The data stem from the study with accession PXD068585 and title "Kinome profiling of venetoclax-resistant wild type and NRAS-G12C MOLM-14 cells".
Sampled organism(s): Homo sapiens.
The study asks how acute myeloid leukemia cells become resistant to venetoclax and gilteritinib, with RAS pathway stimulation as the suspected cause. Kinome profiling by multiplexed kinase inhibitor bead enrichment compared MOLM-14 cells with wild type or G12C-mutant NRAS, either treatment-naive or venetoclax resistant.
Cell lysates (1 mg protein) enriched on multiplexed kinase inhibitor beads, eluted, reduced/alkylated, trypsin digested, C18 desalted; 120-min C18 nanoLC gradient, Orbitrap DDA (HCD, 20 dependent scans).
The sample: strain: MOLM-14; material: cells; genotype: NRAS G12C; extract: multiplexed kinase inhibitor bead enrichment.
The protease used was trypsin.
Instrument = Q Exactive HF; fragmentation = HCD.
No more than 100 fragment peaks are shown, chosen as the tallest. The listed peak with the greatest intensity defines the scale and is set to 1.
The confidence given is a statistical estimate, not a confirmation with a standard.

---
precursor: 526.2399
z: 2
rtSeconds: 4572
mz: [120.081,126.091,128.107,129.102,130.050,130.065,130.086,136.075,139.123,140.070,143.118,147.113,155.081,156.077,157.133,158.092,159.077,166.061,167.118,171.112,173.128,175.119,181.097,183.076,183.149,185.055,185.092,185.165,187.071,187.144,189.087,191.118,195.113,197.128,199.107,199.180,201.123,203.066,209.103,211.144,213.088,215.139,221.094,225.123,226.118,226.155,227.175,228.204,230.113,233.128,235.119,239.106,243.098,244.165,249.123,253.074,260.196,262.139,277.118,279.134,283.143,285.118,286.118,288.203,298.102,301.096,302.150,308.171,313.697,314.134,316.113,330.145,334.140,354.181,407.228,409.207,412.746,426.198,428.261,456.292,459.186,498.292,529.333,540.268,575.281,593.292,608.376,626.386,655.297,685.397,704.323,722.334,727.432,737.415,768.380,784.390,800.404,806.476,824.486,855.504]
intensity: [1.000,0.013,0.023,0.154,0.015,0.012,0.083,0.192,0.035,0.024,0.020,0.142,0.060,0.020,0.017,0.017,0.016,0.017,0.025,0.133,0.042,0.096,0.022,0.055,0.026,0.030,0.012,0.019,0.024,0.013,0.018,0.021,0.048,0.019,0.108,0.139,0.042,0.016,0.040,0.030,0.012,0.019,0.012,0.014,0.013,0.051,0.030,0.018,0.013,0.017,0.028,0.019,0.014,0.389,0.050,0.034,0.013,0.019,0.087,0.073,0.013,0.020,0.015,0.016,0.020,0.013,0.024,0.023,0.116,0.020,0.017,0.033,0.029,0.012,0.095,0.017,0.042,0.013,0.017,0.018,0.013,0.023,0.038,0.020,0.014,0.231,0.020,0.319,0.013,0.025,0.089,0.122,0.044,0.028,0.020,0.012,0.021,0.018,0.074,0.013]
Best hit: [Gln->pyro-Glu]-QAFEGEYPK 0.99
PTMs: cyclisation to pyroglutamate on the N-terminus
Source protein: Conserved oligomeric Golgi complex subunit 5 (COG5, Q9UP83)
Assignments:
120.081 → imm. F
129.102 → y1-H2O
130.086 → y1-NH3
136.075 → imm. Y
147.113 → y1
155.081 → a2
159.077 → EG-CO internal
183.076 → b2
187.071 → EG internal
226.155 → y2-H2O
244.165 → y2
249.123 → FE-CO internal
277.118 → FE internal
298.102 → EGE-H2O internal
302.150 → a3
316.113 → EGE internal
330.145 → b3
334.140 → FEG internal
407.228 → y3
426.198 → y7-H2O(2+)
459.186 → b4
575.281 → y5-H2O
593.292 → y5
704.323 → y6-H2O
722.334 → y6